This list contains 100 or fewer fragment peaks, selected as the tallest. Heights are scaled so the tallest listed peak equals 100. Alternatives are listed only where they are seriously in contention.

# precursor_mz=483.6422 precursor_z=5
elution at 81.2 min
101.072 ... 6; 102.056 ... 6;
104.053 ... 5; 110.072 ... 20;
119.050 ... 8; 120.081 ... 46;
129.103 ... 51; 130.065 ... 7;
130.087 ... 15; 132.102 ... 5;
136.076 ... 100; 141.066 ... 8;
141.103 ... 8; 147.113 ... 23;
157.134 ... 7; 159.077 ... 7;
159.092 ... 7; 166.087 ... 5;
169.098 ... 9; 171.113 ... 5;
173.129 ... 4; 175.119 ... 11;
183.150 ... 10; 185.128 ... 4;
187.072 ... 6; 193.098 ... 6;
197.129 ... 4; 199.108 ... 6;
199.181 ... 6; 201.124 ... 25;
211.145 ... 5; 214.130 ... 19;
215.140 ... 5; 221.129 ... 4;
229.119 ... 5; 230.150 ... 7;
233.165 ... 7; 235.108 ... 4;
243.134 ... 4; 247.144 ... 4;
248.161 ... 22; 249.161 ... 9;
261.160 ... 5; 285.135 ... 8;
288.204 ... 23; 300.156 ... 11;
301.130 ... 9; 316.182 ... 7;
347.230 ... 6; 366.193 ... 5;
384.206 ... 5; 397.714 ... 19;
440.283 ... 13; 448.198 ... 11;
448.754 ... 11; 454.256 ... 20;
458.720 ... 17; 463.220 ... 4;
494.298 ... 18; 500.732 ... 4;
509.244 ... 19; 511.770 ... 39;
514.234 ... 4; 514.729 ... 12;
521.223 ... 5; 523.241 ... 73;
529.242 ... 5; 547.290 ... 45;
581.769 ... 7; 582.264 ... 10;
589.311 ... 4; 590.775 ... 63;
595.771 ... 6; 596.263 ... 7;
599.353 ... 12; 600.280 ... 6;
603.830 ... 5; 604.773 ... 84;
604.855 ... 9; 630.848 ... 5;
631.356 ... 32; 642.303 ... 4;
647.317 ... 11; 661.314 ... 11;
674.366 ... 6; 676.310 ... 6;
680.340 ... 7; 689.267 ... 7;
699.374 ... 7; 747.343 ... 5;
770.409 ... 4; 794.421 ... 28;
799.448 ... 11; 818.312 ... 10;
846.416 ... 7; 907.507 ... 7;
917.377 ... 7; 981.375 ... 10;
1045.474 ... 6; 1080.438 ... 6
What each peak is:
136.076	imm. Y
604.773	b9++
523.241	b8++
129.103	y1-H2O+
120.081	imm. F
547.290	y9++
511.770	y8++
631.356	y5+
794.421	y6+
201.124	internal VT
147.113	y1+
248.161	y2+
110.072	imm. H
454.256	y7++
397.714	y6++
494.298	y4+
458.720	b7++
130.087	y1-NH3+
514.729	b8-NH3++
300.156	internal LAD
661.314	b10++
448.198	internal YHF
301.130	internal YH
285.135	internal HF
159.077	internal AD-CO
596.263	b9-NH3++
316.182	y5++
157.134	internal LA-CO
907.507	y7+
230.150	y2-H2O+
101.072	imm. Q
102.056	imm. E
187.072	internal AD
1045.474	b8+
347.230	y3+
595.771	b9-H2O++
521.223	internal DEYL
603.830	y10++
229.119	internal VE
384.206	internal HFV
211.145	b2-NH3+
529.242	internal DLYH
185.128	internal LA
173.129	internal VT-CO
463.220	internal YLAD
514.234	b8-H2O++
247.144	internal FV
Shortlist:
#1 KVEQC[Carbamidomethyl]RDEYLADLYHFVTK - 99%
Modifications: carbamidomethylation on C5
Molecular formula: C108H164N28O33S
Precursor mass error: +0.4 ppm
Bond coverage: 12 of 18
Order not fixed by the main ion series: K1-D7

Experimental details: The sample was sourced from Homo sapiens. Sample conditions: material: bladder tissue; method: LC-MS/MS, Q Exactive HF. The digestion used trypsin. Fragmentation = HCD.